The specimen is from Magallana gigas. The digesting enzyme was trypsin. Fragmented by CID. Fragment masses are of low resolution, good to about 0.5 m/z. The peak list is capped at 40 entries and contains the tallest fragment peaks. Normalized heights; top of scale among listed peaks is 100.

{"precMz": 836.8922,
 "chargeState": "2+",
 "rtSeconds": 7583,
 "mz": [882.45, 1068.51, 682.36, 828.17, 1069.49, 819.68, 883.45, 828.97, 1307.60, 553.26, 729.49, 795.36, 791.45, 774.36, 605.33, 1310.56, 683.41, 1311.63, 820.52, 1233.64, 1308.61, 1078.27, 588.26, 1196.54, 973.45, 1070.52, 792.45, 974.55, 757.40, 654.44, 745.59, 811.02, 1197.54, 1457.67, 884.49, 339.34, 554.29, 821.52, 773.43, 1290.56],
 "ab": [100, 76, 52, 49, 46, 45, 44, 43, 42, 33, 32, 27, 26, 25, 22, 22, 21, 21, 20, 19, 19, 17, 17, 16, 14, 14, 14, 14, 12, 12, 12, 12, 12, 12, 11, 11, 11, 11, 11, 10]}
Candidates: {"TNFNQWSIEC(+57.02)VFK": "high"}
Mods: carbamidomethylation on C10
Molecular formula: C76H109N19O22S
Error: -1.0 ppm
Share of listed intensity explained: 67%
Cleavages seen: 8 of 12
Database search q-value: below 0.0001
Fragment matches:
mz,ion
553.26,y_4
682.36,y_5
795.36,y_6
882.45,y_7
1068.51,y_8
1196.54,y_9
1310.56,y_10
1457.67,y_11
729.49,y_11++
605.33,b_5
791.45,b_6
588.26,b_5-NH3
774.36,b_6-NH3
973.45,b_8-H2O
828.17,precursor-H2O++
554.29,y_4 iso1
683.41,y_5 iso1
792.45,b_6 iso1
883.45,y_7 iso1
1069.49,y_8 iso1
1197.54,y_9 iso1
1311.63,y_10 iso1